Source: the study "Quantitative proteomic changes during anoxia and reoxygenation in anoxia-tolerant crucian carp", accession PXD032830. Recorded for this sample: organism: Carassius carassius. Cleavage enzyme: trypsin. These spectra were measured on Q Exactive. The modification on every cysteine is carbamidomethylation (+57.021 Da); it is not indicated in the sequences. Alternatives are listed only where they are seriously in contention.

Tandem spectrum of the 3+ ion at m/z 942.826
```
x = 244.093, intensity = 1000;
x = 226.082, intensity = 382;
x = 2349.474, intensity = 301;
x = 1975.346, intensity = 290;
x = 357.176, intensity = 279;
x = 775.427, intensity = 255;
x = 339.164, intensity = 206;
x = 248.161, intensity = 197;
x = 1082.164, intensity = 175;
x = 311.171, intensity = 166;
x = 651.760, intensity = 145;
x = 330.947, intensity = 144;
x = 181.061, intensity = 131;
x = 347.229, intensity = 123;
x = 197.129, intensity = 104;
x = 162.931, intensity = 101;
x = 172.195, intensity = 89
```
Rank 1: ENLLNEQGSIALRQEQIDNQSVVTK
Posterior probability: 60%
Lower-ranked matches: none
Ions assigned:
- 226.082: b2-H2O
- 244.093: b2
- 248.161: y2
- 339.164: b3-H2O
- 347.229: y3
- 357.176: b3
- 775.427: y7